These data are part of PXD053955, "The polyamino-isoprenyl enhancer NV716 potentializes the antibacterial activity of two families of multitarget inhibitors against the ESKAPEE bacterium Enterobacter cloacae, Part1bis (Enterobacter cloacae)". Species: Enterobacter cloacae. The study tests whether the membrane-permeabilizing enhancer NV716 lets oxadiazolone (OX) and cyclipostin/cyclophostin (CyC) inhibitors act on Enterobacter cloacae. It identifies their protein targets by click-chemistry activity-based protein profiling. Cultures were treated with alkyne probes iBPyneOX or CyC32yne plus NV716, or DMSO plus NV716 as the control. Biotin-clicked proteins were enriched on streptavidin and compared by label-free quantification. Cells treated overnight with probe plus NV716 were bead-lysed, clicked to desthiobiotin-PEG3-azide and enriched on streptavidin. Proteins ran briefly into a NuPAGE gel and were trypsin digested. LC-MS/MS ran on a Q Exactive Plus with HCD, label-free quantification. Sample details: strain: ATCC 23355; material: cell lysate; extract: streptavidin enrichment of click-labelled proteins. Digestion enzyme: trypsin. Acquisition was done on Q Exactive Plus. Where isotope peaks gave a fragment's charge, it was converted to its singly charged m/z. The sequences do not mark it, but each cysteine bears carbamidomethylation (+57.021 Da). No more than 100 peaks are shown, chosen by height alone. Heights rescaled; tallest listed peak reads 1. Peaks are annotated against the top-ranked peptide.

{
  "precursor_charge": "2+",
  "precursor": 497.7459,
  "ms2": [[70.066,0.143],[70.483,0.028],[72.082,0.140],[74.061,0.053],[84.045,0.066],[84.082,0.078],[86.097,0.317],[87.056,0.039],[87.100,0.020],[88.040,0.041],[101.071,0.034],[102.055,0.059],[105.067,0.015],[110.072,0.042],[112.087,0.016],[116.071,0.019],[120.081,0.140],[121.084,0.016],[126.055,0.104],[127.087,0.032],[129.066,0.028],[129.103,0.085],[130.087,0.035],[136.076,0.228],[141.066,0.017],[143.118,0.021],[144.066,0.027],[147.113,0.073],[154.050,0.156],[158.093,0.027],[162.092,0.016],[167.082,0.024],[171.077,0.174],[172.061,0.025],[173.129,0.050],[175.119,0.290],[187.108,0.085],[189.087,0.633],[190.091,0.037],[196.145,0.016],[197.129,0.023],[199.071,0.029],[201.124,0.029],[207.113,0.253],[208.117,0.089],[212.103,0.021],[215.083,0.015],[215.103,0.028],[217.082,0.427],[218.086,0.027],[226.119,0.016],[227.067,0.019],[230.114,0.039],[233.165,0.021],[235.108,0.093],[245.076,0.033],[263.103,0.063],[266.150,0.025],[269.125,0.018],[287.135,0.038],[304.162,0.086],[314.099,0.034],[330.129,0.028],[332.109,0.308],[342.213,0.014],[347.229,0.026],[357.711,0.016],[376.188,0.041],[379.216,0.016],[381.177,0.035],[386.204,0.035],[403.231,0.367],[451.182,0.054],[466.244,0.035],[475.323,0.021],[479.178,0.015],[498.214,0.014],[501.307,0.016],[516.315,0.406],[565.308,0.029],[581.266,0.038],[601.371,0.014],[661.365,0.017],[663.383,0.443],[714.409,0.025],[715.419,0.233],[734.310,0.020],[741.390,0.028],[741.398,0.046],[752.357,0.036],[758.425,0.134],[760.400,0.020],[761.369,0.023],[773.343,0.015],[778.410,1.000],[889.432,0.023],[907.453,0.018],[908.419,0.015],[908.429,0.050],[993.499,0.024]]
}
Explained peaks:
72.082: V immonium
84.045: E-H2O immonium
86.097: L/I immonium
87.100: L/I immonium isotope
88.040: D immonium
102.055: E immonium
112.087: R-NH3 immonium
120.081: F immonium
121.084: F immonium isotope
158.093: y1-NH3+
175.119: y1+
189.087: a2+
190.091: a2+ isotope
199.071: b2-H2O+
217.082: b2+
218.086: b2+ isotope
227.067: ED-H2O internal
235.108: DF-CO internal
245.076: ED internal
263.103: DF internal
287.135: y2-NH3+
304.162: y2+
314.099: b3-H2O+
332.109: b3+
376.188: DFI internal
386.204: y3-NH3+
403.231: y3+
451.182: a4+
479.178: b4+
516.315: y4+
663.383: y5+
760.400: y6-H2O+
778.410: y6+
907.453: y7+
Sequence: SEDFIVER
Est. probability: 0.99
Modified residues: none | Molecular formula: C43H67N11O16 | Monoisotopic mass: 993.4767 Da | Precursor error: +0.5 ppm | Intensity explained: 62% | Bonds covered: 7 of 7 | Species: Enterobacter cloacae